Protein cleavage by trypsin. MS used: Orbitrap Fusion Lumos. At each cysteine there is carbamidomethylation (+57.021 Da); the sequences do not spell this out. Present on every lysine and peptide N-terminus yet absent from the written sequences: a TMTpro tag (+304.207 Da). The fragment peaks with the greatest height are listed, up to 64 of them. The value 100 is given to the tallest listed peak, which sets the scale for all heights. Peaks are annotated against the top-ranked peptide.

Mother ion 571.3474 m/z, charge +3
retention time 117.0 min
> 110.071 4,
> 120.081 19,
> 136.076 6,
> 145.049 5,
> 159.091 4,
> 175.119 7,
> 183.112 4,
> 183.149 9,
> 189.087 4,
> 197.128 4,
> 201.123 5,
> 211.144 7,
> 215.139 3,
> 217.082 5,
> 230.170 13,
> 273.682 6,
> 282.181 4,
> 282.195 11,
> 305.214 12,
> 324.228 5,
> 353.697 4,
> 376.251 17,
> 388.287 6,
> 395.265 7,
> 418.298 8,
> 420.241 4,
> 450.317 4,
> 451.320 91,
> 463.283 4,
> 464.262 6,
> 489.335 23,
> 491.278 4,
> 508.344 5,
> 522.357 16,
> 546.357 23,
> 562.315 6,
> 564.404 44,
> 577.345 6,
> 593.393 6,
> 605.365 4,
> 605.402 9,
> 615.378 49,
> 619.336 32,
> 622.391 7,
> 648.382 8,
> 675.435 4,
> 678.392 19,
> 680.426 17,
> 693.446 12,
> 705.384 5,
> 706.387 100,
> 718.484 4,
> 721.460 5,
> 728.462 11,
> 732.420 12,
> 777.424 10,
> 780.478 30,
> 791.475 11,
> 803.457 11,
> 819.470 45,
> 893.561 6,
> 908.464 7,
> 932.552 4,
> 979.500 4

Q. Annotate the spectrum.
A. 451.320 -> y1 | 564.404 -> y2 | 693.446 -> y3 | 780.478 -> y4 | 893.561 -> y5 | 376.251 -> b1 | 489.335 -> b2 | 546.357 -> b3 | 706.387 -> b4 | 819.470 -> b5 | 932.552 -> b6 | 675.435 -> y3-H2O | 678.392 -> a4 | 791.475 -> a5 | 183.112 -> LS-H2O internal | 189.087 -> SE-CO internal | 201.123 -> LS internal | 217.082 -> SE internal | 305.214 -> cleaved tag

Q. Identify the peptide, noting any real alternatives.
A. ALGCILSELK 99%

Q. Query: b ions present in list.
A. b1, b2, b3, b4, b5 and b6.

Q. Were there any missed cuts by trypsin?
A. None present.

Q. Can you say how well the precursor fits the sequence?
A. Theory gives m/z 571.3473; the error is then +0.3 ppm.